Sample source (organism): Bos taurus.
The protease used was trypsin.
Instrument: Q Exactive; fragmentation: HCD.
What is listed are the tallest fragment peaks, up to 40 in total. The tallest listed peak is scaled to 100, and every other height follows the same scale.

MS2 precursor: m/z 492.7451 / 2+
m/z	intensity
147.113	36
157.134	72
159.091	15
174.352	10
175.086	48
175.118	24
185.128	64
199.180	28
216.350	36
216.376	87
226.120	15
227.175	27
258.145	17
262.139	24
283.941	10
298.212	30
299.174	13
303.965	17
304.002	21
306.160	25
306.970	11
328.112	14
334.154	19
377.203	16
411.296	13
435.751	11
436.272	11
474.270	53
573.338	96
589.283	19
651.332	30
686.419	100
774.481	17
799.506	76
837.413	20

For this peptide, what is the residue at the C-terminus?
K = lysine.

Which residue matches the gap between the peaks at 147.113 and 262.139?
Between the peaks lies a gap of 115.026, matching aspartate (D), for which the residue mass is 115.027.

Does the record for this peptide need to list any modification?
Modifications to report: none.

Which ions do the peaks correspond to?
  147.11 y1 +K
  262.14 y2 +D
  651.33 y5 +EFI
  837.41 y6 +W
  334.15 b2 +FW
  306.16 a2
  159.09 imm(W)

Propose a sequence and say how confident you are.
  FWEFIDK 95%